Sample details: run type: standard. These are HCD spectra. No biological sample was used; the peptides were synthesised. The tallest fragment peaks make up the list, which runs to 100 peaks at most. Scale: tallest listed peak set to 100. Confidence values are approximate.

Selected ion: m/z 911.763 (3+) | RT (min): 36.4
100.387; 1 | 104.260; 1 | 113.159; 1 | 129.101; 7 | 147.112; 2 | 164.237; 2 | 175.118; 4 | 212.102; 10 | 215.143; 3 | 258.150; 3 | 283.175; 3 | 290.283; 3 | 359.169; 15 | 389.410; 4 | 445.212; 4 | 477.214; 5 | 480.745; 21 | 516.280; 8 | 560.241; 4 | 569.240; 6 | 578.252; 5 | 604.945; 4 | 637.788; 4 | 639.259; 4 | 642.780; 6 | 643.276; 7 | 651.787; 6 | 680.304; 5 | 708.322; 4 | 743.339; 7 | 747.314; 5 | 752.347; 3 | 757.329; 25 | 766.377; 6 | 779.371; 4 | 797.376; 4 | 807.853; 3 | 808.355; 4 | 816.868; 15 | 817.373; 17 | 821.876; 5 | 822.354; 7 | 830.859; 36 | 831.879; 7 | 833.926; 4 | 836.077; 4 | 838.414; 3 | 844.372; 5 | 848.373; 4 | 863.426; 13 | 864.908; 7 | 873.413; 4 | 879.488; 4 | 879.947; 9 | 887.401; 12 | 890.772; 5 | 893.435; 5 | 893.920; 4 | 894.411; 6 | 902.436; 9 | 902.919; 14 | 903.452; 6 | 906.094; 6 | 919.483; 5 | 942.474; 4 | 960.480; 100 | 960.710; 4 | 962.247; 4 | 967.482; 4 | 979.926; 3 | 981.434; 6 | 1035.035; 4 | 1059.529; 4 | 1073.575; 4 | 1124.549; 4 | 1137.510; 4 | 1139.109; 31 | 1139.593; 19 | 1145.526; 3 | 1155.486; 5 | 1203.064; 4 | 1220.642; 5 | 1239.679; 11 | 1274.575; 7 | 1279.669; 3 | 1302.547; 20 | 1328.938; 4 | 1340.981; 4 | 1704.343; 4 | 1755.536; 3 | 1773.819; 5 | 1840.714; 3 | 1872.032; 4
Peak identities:
129.101  y_1-H2O
147.112  y_1
212.102  int(PN)
258.150  y_2-NH3
445.212  int(PPSY)
480.745  y_9++
516.280  y_5
569.240  b_10-H2O++
578.252  b_10++
642.780  b_11-H2O++
643.276  b_11-NH3++
651.787  b_11++
757.329  b_13++
766.377  y_7
822.354  b_14-NH3++
830.859  b_14++
844.372  b_7
863.426  y_8
887.401  b_15++
906.094  p-NH3+++
942.474  y_9-H2O
960.480  y_9
981.434  b_8
1073.575  y_10
1155.486  b_10
1220.642  y_11
1302.547  b_11
1773.819  b_15
Match: MNSPEREHSSFPNFIPPSYPSGQK
Confidence: probable
Modified residues: none; Elemental formula: C121H177N33O38S; Monoisotopic mass: 2732.2653 Da; Intensity explained: 49%; Bonds covered: 11 of 23; Order not shown by the fragments: M1-E7, P12-N13, S18-Y19, P20-Q23